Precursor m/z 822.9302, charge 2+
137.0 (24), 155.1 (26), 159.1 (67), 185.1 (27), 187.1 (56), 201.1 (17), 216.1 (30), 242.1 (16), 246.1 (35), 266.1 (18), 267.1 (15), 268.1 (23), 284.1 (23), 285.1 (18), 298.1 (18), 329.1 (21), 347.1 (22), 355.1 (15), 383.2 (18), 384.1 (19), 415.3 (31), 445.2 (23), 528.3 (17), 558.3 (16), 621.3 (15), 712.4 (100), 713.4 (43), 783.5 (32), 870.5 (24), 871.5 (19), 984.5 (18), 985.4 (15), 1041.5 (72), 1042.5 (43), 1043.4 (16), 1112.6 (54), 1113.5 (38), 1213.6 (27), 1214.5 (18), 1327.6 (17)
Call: SVMNTAGNSAPSLFLK(+8.01)
ID confidence: confident
Elemental formula: C65[13C]6H117N17[15N]2O23S
Monoisotopic mass: 1643.8432 Da
Precursor mass error: +1.6 ppm
Explained intensity: 64%
Taxon: Homo sapiens
Neutral mass: 1643.846 Da
Peak identities:
- y1-H2O, 137.0
- y1, 155.1
- a2, 159.1
- b2, 187.1
- y2, 268.1
- y3, 415.3
- y4, 528.3
- y6, 712.4
- y6 iso1, 713.4
- y7, 783.5
- y8, 870.5
- y9, 984.5
- y10, 1041.5
- y10 iso1, 1042.5
- y11, 1112.6
- y11 iso1, 1113.5
- y12, 1213.6
- y12 iso1, 1214.5
- y13, 1327.6

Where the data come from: Species: Homo sapiens. What were the spectra measured on? Orbitrap Fusion. MS2 resolution: low (0.5 m/z tolerance).